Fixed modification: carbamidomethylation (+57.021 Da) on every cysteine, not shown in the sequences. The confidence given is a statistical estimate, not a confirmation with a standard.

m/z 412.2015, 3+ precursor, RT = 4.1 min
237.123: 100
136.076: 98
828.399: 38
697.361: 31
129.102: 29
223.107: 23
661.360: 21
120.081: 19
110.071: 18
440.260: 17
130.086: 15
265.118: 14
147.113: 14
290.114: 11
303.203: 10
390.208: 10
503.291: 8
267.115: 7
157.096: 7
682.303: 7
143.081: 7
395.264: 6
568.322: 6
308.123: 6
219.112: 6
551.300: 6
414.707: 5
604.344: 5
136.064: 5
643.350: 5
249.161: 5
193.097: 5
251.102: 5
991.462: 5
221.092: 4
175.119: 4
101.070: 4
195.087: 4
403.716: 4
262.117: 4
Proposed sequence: VGSYMEQHGVK, probability 99%
Chemical formula: C53H83N15O17S
Calculated monoisotopic mass: 1233.5812 Da
Error: +1.2 ppm
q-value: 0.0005
Fragment matches: 101.070 [Q immonium] | 110.071 [H immonium] | 129.102 [a2] | 130.086 [y1-NH3] | 136.076 [Y immonium] | 147.113 [y1] | 157.096 [b2] | 195.087 [int(HG)] | 223.107 [int(SY-CO)] | 251.102 [int(SY)] | 290.114 [int(GSY-H2O)] | 303.203 [y3] | 308.123 [int(GSY)] | 414.707 [y7++] | 440.260 [y4] | 551.300 [y5-NH3] | 568.322 [y5] | 697.361 [y6] | 828.399 [y7] | 991.462 [y8]

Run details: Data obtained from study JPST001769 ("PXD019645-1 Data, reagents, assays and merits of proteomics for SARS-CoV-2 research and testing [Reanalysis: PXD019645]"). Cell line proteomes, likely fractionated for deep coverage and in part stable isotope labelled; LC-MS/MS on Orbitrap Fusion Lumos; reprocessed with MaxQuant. Proteins were digested with trypsin. Acquired on Orbitrap Fusion Lumos.